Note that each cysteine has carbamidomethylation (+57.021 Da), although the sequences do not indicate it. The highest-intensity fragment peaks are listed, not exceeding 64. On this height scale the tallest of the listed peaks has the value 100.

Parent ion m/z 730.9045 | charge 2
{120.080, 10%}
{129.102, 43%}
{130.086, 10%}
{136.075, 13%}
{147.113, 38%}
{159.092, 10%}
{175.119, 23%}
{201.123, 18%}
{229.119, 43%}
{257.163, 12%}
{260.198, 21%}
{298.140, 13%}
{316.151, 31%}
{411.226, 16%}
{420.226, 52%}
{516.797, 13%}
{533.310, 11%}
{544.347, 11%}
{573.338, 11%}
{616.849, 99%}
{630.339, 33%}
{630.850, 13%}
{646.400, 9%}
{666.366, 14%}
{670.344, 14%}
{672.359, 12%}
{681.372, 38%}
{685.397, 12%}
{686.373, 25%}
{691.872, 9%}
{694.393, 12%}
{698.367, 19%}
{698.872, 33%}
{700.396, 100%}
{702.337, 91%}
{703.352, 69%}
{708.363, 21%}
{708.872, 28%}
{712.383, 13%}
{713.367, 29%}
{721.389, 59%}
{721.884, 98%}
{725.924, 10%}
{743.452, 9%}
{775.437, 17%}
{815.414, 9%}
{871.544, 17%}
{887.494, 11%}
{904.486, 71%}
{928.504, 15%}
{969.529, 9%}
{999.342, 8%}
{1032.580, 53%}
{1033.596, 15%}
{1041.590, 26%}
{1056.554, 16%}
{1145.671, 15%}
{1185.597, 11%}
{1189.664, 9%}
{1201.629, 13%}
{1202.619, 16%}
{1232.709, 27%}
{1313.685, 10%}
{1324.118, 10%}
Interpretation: VESLKEELICLK - 99%
PTMs: only the fixed ones | Elemental formula: C64H113N15O21S | Monoisotopic mass: 1459.7956 Da | Precursor mass error: -0.8 ppm | Explained intensity: 45% | Cleavages seen: 11 of 11
Fragment annotation:
{120.080, 10%} unassigned
{129.102, 43%} y1-H2O
{130.086, 10%} y1-NH3
{136.075, 13%} unassigned
{147.113, 38%} y1
{159.092, 10%} unassigned
{175.119, 23%} unassigned
{201.123, 18%} a2
{229.119, 43%} b2
{257.163, 12%} unassigned
{260.198, 21%} y2
{298.140, 13%} b3-H2O
{316.151, 31%} b3
{411.226, 16%} b4-H2O
{420.226, 52%} y3
{516.797, 13%} y8^2
{533.310, 11%} y4
{544.347, 11%} unassigned
{573.338, 11%} y9^2
{616.849, 99%} y10^2
{630.339, 33%} unassigned
{630.850, 13%} unassigned
{646.400, 9%} y5
{666.366, 14%} unassigned
{670.344, 14%} unassigned
{672.359, 12%} y11-H2O^2
{681.372, 38%} y11^2
{685.397, 12%} unassigned
{686.373, 25%} b6
{691.872, 9%} unassigned
{694.393, 12%} unassigned
{698.367, 19%} unassigned
{698.872, 33%} unassigned
{700.396, 100%} unassigned
{702.337, 91%} unassigned
{703.352, 69%} unassigned
{708.363, 21%} unassigned
{708.872, 28%} unassigned
{712.383, 13%} unassigned
{713.367, 29%} unassigned
{721.389, 59%} unassigned
{721.884, 98%} unassigned
{725.924, 10%} unassigned
{743.452, 9%} unassigned
{775.437, 17%} y6
{815.414, 9%} b7
{871.544, 17%} unassigned
{887.494, 11%} unassigned
{904.486, 71%} y7
{928.504, 15%} b8
{969.529, 9%} unassigned
{999.342, 8%} unassigned
{1032.580, 53%} y8
{1033.596, 15%} unassigned
{1041.590, 26%} b9
{1056.554, 16%} unassigned
{1145.671, 15%} y9
{1185.597, 11%} unassigned
{1189.664, 9%} unassigned
{1201.629, 13%} b10
{1202.619, 16%} unassigned
{1232.709, 27%} y10
{1313.685, 10%} unassigned
{1324.118, 10%} unassigned

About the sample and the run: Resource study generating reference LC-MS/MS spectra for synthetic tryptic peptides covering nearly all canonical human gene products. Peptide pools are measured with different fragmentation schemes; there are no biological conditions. Recorded for this sample: run type: standard. MS2 fragmentation method: HCD. Material: synthetic peptides.